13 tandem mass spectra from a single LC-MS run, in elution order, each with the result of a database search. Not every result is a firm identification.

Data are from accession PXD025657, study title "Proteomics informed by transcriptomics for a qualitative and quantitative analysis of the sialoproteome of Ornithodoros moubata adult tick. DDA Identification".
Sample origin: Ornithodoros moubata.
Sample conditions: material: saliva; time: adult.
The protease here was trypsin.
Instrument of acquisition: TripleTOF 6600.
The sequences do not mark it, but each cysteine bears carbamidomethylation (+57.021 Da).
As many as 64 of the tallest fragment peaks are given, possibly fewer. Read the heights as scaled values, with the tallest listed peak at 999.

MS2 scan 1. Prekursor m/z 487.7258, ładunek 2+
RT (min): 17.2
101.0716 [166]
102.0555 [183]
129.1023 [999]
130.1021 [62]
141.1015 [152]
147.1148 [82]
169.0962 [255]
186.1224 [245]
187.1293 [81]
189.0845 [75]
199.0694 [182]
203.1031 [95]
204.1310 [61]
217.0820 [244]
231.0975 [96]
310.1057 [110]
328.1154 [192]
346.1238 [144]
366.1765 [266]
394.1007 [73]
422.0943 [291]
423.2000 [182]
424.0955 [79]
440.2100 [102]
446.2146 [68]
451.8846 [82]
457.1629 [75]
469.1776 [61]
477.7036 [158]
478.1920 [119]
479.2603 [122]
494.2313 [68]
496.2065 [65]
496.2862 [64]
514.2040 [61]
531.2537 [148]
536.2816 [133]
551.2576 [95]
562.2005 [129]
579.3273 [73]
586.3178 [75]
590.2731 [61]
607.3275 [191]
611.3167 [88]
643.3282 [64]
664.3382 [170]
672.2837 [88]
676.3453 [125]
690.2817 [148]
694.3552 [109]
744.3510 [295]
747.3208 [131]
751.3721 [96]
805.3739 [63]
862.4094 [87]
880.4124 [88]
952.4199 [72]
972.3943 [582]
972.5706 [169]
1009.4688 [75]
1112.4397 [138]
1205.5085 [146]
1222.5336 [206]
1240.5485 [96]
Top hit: none found

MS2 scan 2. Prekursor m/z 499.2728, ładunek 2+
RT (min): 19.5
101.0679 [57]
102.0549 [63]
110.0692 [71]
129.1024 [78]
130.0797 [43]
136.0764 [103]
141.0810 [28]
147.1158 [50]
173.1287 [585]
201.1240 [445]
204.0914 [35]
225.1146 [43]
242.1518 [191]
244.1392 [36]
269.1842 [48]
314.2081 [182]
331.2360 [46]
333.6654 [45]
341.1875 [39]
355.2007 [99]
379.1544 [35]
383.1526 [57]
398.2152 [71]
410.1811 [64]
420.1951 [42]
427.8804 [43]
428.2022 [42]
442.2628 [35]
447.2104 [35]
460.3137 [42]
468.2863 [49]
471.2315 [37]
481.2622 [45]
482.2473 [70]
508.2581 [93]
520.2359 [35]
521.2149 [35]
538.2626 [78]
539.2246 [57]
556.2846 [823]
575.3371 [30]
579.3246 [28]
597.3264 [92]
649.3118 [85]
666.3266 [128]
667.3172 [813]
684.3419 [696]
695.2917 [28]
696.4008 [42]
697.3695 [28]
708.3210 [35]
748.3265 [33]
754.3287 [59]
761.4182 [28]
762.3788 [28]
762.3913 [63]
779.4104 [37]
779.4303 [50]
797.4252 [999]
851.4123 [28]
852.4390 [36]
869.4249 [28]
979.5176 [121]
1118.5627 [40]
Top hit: SLIQGTGGHK
Conf.: moderate
Interpreted peaks: 398.2152 -> y4 | 556.2846 -> y6 +GT | 684.3419 -> y7 +Q | 797.4252 -> y8 +I | 201.1240 -> b2 +SL | 314.2081 -> b3 +I | 442.2628 -> b4 +Q | 129.1024 -> y1-H2O | 666.3266 -> y7-H2O | 667.3172 -> y7-NH3 | 333.6654 -> y7-H2O(2+) | 779.4104 -> y8-H2O | 173.1287 -> a2 | 242.1518 -> int IQ | 110.0692 -> imm H

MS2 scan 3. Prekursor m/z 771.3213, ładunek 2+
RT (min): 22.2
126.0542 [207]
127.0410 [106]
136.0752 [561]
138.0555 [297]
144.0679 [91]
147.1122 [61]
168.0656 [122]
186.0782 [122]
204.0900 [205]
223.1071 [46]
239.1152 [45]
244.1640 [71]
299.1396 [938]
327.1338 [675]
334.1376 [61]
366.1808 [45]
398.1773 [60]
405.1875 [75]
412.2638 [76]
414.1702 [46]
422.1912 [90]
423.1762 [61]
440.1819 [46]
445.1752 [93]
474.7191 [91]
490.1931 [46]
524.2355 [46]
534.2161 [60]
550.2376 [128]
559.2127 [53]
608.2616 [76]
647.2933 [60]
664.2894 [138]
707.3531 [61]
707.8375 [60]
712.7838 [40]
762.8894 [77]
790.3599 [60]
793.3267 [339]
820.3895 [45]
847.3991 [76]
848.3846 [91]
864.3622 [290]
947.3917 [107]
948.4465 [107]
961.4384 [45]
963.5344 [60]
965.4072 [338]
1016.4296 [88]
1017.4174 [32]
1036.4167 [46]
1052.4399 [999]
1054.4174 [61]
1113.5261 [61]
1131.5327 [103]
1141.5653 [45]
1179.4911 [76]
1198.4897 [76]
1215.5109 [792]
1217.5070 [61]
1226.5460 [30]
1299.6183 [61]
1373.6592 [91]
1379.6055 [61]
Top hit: YYYSTAENQCSR
Conf.: very high
Mods: only the fixed ones
Elemental formula: C65H92N18O24S
Theoretical neutral mass: 1540.6253 Da
Protein: BPTI/Kunitz inhibitor domain-containing protein (A0A1Z5LAR0)
Residues whose order the peaks leave open: Q9-R12
Interpreted peaks: 550.2376 -> y4 | 664.2894 -> y5 +N | 793.3267 -> y6 +E | 864.3622 -> y7 +A | 965.4072 -> y8 +T | 1052.4399 -> y9 +S | 1215.5109 -> y10 +Y | 608.2616 -> y10(2+) | 327.1338 -> b2 +YY | 490.1931 -> b3 +Y | 947.3917 -> y8-H2O | 1198.4897 -> y10-NH3 | 559.2127 -> b4-H2O | 299.1396 -> a2 | 136.0752 -> imm Y

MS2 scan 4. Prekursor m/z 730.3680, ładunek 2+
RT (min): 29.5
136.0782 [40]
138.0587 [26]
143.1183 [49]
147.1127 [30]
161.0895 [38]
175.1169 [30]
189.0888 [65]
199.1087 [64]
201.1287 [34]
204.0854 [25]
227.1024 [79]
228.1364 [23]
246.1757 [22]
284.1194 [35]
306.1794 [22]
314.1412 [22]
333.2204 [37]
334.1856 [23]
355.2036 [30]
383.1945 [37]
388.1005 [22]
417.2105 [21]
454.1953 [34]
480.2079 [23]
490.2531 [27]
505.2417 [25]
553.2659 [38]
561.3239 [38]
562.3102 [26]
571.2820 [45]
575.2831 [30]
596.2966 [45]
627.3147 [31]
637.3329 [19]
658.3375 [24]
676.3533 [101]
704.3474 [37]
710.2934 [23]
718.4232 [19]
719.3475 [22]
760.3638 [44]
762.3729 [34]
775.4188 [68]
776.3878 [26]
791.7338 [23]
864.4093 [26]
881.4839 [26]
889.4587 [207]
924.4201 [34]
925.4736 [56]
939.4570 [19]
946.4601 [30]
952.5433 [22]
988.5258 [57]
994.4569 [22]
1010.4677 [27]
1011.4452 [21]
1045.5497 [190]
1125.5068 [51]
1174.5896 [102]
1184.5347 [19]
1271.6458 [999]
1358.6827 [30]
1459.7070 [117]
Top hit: TSPEGVNVDEVSVK
Conf.: very high
Mods: none
Elemental formula: C61H102N16O25
Theoretical neutral mass: 1458.7202 Da
Protein: Vitellogenin-1 (A0A1Z5LIL2)
Residues whose order the peaks leave open: E10-V13
Interpreted peaks: 147.1127 -> y1 +K | 561.3239 -> y5 | 676.3533 -> y6 +D | 775.4188 -> y7 +V | 889.4587 -> y8 +N | 988.5258 -> y9 +V | 1045.5497 -> y10 +G | 1174.5896 -> y11 +E | 1271.6458 -> y12 +P | 1358.6827 -> y13 +S | 189.0888 -> b2 +TS | 571.2820 -> b6 | 658.3375 -> y6-H2O | 627.3147 -> y12-H2O(2+) | 454.1953 -> b5-H2O | 553.2659 -> b6-H2O | 1011.4452 -> b10-NH3 | 161.0895 -> a2 | 199.1087 -> int PE-CO | 227.1024 -> int PE | 383.1945 -> int PEGV

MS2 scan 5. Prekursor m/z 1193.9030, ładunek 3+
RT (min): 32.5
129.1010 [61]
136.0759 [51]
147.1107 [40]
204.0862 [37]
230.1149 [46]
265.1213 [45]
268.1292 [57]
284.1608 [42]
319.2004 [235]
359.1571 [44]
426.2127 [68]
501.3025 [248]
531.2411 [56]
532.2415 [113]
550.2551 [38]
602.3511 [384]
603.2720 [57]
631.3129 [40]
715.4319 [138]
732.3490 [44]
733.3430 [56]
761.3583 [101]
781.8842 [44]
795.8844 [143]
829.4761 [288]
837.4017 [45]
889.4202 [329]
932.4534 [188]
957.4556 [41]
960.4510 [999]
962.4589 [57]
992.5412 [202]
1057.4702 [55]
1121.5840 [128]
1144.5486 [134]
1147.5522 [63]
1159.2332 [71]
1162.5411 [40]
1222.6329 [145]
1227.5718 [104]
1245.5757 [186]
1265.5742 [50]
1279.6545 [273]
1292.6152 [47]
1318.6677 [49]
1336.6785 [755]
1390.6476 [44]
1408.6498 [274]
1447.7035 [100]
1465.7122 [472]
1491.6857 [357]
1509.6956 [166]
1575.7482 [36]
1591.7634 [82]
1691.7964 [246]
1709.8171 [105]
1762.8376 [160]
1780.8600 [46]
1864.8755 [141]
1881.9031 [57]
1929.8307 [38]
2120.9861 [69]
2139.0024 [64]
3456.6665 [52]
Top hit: unidentified

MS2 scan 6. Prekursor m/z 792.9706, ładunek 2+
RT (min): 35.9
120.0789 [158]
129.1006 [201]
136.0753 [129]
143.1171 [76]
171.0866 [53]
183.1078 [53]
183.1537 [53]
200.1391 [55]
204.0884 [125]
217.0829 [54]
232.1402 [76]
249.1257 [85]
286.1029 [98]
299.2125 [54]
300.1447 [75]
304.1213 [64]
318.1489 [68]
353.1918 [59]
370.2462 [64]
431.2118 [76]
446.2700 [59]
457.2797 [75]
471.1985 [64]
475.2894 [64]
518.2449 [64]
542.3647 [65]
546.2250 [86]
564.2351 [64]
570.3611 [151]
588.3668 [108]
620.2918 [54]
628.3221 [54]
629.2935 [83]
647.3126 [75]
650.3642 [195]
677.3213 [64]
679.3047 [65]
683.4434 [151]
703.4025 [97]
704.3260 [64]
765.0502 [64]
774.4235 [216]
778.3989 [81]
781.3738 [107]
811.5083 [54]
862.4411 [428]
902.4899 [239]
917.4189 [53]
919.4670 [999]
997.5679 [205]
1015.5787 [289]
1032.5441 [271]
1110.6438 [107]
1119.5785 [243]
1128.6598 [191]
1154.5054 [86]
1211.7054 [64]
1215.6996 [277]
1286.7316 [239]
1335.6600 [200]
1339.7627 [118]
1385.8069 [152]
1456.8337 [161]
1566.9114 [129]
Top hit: KAVAAINTLLEKADK
Conf.: moderate
Interpreted peaks: 703.4025 -> y6 | 1215.6996 -> y11 | 1286.7316 -> y12 +A | 1385.8069 -> y13 +V | 1456.8337 -> y14 +A | 200.1391 -> b2 +KA | 299.2125 -> b3 +V | 370.2462 -> b4 +A

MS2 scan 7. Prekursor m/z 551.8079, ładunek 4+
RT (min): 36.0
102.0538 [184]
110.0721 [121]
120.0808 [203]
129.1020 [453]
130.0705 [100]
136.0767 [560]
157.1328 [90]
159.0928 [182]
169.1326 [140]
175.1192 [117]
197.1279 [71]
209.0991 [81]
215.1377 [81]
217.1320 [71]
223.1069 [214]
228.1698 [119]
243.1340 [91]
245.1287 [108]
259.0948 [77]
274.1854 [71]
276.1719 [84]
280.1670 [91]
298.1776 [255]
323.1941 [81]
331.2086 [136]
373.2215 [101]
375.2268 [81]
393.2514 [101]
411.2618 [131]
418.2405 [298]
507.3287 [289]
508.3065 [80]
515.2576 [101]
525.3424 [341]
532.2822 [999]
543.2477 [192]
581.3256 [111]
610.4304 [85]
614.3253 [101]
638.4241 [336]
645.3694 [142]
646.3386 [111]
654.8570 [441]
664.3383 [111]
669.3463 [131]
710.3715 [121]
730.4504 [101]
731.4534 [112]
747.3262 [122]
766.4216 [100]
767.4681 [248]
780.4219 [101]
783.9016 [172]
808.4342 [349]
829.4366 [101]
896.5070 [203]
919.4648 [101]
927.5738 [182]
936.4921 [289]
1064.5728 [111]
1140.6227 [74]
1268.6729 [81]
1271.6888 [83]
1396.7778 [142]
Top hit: KVPVTIEEPFKQYINSGVR
Conf.: very high
Mods: none
Elemental formula: C101H162N26O29
Theoretical neutral mass: 2203.2001 Da
Protein: Vitellogenin-1 (A0A1Z5LIL2)
Residues whose order the peaks leave open: K1-V2, P3-T5, P9-F10
Interpreted peaks: 175.1192 -> y1 +R | 274.1854 -> y2 +V | 331.2086 -> y3 +G | 418.2405 -> y4 +S | 532.2822 -> y5 +N | 645.3694 -> y6 +I | 808.4342 -> y7 +Y | 936.4921 -> y8 +Q | 1064.5728 -> y9 +K | 654.8570 -> y11(2+) +PF | 783.9016 -> y13(2+) +EE | 228.1698 -> b2 +KV | 525.3424 -> b5 +PVT | 638.4241 -> b6 +I | 767.4681 -> b7 +E | 896.5070 -> b8 +E | 1140.6227 -> b10 +PF | 1396.7778 -> b12 +KQ | 780.4219 -> b13(2+) +Y | 515.2576 -> y5-NH3 | 919.4648 -> y8-NH3 | 646.3386 -> y11-NH3(2+) | 710.3715 -> y12-H2O(2+) | 507.3287 -> b5-H2O | 508.3065 -> b5-NH3 | 375.2268 -> b7-H2O(2+) | 610.4304 -> a6 | 169.1326 -> int VP-CO | 197.1279 -> int VP | 215.1377 -> int TI | 217.1320 -> int PF-CO | 243.1340 -> int IE | 245.1287 -> int PF | 259.0948 -> int EE | 276.1719 -> int FK | 280.1670 -> int PVT-H2O | 298.1776 -> int PVT | 373.2215 -> int PFK | 411.2618 -> int PVTI | 669.3463 -> int PVTIEE | 102.0538 -> imm E | 120.0808 -> imm F | 136.0767 -> imm Y

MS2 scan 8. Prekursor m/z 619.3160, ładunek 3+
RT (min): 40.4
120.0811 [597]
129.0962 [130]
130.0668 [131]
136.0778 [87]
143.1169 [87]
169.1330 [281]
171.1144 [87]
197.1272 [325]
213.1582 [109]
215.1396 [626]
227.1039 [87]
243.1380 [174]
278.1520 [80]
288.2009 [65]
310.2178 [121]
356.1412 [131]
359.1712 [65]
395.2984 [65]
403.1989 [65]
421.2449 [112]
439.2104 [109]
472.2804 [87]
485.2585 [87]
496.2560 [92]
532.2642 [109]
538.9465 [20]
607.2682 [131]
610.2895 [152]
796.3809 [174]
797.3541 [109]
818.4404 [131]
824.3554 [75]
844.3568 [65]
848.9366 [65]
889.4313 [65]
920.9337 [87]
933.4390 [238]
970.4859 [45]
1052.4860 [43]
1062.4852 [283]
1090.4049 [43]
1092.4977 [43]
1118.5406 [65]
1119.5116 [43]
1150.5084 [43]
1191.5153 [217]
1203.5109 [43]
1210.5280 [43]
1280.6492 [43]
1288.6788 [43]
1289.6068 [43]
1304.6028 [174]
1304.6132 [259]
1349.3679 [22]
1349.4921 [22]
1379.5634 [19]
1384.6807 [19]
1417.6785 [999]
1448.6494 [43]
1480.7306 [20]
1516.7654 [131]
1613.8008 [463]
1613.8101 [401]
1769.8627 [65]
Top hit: ELPVLLEEHWNTYGR
Conf.: very high
Mods: none
Elemental formula: C85H126N22O25
Theoretical neutral mass: 1854.9264 Da
Protein: phosphoglucomutase (alpha-D-glucose-1,6-bisphosphate-dependent) (A0A1Z5LER2)
Residues whose order the peaks leave open: E1-L2, T12-R15
Interpreted peaks: 496.2560 -> y4 | 610.2895 -> y5 +N | 796.3809 -> y6 +W | 933.4390 -> y7 +H | 1062.4852 -> y8 +E | 1191.5153 -> y9 +E | 1304.6028 -> y10 +L | 1417.6785 -> y11 +L | 1516.7654 -> y12 +V | 1613.8101 -> y13 +P | 243.1380 -> b2 +EL | 421.2449 -> b4-H2O | 215.1396 -> a2 | 136.0778 -> imm Y

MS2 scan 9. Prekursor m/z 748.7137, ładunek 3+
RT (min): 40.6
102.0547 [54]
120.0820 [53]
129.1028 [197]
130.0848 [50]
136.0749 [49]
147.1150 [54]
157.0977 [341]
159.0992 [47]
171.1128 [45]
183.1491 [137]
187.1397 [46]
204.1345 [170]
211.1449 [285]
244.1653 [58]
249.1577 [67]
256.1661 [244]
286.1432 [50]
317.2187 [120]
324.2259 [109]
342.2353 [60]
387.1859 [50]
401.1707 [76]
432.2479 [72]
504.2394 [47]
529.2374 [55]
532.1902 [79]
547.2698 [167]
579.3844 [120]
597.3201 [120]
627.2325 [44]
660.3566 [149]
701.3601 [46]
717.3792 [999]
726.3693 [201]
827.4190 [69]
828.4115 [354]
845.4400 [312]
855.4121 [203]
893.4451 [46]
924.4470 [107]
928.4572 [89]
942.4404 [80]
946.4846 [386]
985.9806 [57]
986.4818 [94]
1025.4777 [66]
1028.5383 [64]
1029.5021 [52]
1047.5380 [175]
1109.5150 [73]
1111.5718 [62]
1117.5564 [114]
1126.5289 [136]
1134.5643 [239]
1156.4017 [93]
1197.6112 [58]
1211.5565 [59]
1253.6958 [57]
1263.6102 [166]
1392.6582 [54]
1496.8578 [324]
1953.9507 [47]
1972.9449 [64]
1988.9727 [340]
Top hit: GVVPLLGTDEESTTQGLDDLGK
Conf.: very high
Mods: none
Elemental formula: C95H158N24O38
Theoretical neutral mass: 2243.1169 Da
Protein: Fructose-bisphosphate aldolase (A0A1Z5LFF1)
Residues whose order the peaks leave open: G1-V2, P4-L6, G7-D9
Interpreted peaks: 147.1150 -> y1 +K | 204.1345 -> y2 +G | 317.2187 -> y3 +L | 432.2479 -> y4 +D | 547.2698 -> y5 +D | 660.3566 -> y6 +L | 717.3792 -> y7 +G | 845.4400 -> y8 +Q | 946.4846 -> y9 +T | 1047.5380 -> y10 +T | 1134.5643 -> y11 +S | 1263.6102 -> y12 +E | 1392.6582 -> y13 +E | 1988.9727 -> y19 | 157.0977 -> b2 +GV | 256.1661 -> b3 +V | 579.3844 -> b6 +PLL | 1197.6112 -> b12 | 130.0848 -> y1-NH3 | 827.4190 -> y8-H2O | 828.4115 -> y8-NH3 | 985.9806 -> y19-H2O(2+) | 986.4818 -> y19-NH3(2+) | 129.1028 -> a2 | 171.1128 -> int LG | 183.1491 -> int PL-CO | 211.1449 -> int PL | 286.1432 -> int GLD | 387.1859 -> int LGTD | 401.1707 -> int GLDD | 102.0547 -> imm E

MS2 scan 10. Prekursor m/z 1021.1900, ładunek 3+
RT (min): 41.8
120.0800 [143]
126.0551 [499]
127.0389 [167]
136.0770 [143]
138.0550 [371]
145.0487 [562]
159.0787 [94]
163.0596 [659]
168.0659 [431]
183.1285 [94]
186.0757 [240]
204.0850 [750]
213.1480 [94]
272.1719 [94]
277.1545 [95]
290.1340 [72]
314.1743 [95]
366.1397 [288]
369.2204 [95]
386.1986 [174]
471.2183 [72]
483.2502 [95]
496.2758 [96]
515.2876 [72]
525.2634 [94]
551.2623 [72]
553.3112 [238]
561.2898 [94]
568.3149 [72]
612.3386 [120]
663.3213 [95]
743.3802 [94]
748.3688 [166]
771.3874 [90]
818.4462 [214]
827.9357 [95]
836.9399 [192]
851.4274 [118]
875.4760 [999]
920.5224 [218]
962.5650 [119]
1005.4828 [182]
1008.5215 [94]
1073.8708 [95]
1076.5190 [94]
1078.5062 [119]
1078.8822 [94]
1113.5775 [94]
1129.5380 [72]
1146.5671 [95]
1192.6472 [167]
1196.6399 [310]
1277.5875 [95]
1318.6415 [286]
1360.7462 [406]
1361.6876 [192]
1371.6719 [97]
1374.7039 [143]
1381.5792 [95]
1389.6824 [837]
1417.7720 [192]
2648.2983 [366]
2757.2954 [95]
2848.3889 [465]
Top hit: EAIYDRPPSAFAAPASGPAGLFGPPAPSPPR
Conf.: high
Mods: none
Elemental formula: C141H209N37O40
Theoretical neutral mass: 3060.5458 Da
Protein: TEP1-F (Q8IT76)
Residues whose order the peaks leave open: E1-I3, Y4-R6, P7-A12, P14-S16, P18-A19, L21-F22, P24-A26, P27-S28, P30-R31
Interpreted peaks: 272.1719 -> y2 +PR | 369.2204 -> y3 +P | 553.3112 -> y5 +PS | 277.1545 -> y5(2+) | 818.4462 -> y8 +PPA | 875.4760 -> y9 +G | 568.3149 -> y11(2+) +LF | 1192.6472 -> y12 +G | 1360.7462 -> y14 +PA | 1417.7720 -> y15 +G | 836.9399 -> y18(2+) +PAS | 1374.7039 -> y28(2+) | 314.1743 -> b3 +EAI | 748.3688 -> b6 +YDR | 1318.6415 -> b12 | 1389.6824 -> b13 +A | 851.4274 -> b17(2+) | 827.9357 -> y18-H2O(2+) | 1008.5215 -> y22-NH3(2+) | 1371.6719 -> b13-H2O | 1361.6876 -> a13 | 120.0800 -> imm F | 136.0770 -> imm Y

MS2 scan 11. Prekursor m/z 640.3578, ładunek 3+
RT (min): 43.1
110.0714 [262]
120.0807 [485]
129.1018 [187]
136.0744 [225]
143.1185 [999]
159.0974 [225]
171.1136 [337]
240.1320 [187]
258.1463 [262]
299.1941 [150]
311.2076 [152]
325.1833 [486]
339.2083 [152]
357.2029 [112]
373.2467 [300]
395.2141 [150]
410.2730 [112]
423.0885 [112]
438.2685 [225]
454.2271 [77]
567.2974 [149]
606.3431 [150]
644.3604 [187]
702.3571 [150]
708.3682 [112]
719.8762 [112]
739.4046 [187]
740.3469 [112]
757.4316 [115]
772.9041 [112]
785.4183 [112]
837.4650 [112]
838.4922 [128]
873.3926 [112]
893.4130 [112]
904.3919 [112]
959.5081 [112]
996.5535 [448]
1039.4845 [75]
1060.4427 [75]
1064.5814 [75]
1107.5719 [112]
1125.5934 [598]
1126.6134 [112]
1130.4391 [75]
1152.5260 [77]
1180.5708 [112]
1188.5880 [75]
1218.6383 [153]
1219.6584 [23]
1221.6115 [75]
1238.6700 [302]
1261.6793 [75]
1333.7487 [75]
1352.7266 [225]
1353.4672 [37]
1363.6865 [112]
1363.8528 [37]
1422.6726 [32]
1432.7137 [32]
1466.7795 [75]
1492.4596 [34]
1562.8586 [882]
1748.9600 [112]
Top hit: AVSVPINIEGTVNLVEHK
Conf.: very high
Mods: none
Elemental formula: C85H143N23O27
Theoretical neutral mass: 1918.0524 Da
Protein: Vitellogenin-1 (A0A1Z5LIL2)
Residues whose order the peaks leave open: A1-V2, P5-I6, G10-T11, N13-K18
Interpreted peaks: 739.4046 -> y6 | 838.4922 -> y7 +V | 996.5535 -> y9 +GT | 1125.5934 -> y10 +E | 1238.6700 -> y11 +I | 1352.7266 -> y12 +N | 1562.8586 -> y14 +PI | 1748.9600 -> y16 +SV | 171.1136 -> b2 +AV | 258.1463 -> b3 +S | 129.1018 -> y1-H2O | 1107.5719 -> y10-H2O | 240.1320 -> b3-H2O | 339.2083 -> b4-H2O | 143.1185 -> a2 | 110.0714 -> imm H

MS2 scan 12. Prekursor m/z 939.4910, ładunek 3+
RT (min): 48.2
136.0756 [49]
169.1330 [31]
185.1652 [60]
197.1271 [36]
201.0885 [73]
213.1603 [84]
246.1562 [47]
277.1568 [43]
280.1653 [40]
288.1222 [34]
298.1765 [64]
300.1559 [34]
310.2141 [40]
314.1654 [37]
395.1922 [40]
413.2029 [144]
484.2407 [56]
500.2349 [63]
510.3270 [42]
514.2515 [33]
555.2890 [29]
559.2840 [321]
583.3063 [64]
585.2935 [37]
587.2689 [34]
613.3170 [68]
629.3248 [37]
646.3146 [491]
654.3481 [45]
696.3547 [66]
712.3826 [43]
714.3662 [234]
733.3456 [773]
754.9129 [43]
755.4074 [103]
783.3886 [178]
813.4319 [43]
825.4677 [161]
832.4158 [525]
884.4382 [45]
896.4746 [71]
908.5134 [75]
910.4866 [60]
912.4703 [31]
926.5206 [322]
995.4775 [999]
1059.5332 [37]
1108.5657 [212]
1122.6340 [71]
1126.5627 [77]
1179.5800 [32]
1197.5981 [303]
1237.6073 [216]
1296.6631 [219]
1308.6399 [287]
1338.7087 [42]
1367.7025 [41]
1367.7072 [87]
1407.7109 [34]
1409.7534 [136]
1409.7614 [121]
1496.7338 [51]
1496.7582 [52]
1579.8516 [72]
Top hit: VLPVTSDLTPVTDAVAEIYVSSPSEAR
Conf.: very high
Mods: none
Elemental formula: C124H202N30O44
Theoretical neutral mass: 2815.4491 Da
Protein: TEP1-F (Q8IT76)
Residues whose order the peaks leave open: V1-L2, V4-T5, S6-D7, P10-V11, T12-D13, P23-E25, A26-R27
Interpreted peaks: 246.1562 -> y2 +AR | 559.2840 -> y5 +PSE | 646.3146 -> y6 +S | 733.3456 -> y7 +S | 832.4158 -> y8 +V | 995.4775 -> y9 +Y | 1108.5657 -> y10 +I | 1237.6073 -> y11 +E | 1308.6399 -> y12 +A | 1407.7109 -> y13 +V | 213.1603 -> b2 +VL | 310.2141 -> b3 +P | 510.3270 -> b5 +VT | 712.3826 -> b7 +SD | 825.4677 -> b8 +L | 926.5206 -> b9 +T | 1122.6340 -> b11 +PV | 1338.7087 -> b13 +TD | 1409.7534 -> b14 +A | 1579.8516 -> b16 +VA | 908.5134 -> b9-H2O | 185.1652 -> a2 | 169.1330 -> int PV-CO | 197.1271 -> int PV | 201.0885 -> int AE | 277.1568 -> int IY | 280.1653 -> int PVT-H2O | 298.1765 -> int PVT | 300.1559 -> int VAE | 413.2029 -> int PVTD | 484.2407 -> int PVTDA | 500.2349 -> int PVTSD | 583.3063 -> int PVTDAV | 613.3170 -> int PVTSDL | 136.0756 -> imm Y

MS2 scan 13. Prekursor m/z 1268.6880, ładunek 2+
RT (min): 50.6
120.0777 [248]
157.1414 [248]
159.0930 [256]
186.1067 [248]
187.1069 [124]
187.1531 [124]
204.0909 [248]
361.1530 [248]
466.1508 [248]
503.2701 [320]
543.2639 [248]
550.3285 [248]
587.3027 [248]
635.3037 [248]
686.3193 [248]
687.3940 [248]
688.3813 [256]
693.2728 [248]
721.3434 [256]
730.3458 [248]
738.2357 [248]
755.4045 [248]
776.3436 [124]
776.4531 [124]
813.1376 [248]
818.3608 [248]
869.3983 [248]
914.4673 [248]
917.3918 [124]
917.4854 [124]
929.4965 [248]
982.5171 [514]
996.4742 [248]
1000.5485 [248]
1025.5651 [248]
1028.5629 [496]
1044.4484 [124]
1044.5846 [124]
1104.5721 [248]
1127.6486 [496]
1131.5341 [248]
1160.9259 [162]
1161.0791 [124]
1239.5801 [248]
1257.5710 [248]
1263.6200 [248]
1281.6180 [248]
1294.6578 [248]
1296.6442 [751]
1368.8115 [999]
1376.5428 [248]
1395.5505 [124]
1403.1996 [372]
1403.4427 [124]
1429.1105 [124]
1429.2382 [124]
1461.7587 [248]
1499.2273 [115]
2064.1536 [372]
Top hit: LTEEPELGLWQIVVELPSQTVR
Conf.: high
Mods: none
Elemental formula: C115H186N28O36
Theoretical neutral mass: 2535.3585 Da
Protein: TEP1-F (Q8IT76)
Residues whose order the peaks leave open: L1-E4, P5-L9, E15-R22
Interpreted peaks: 929.4965 -> y8 | 1028.5629 -> y9 +V | 1127.6486 -> y10 +V | 1368.8115 -> y12 +QI | 2064.1536 -> y18 | 982.5171 -> b9 | 1296.6442 -> b11 +WQ | 159.0930 -> imm W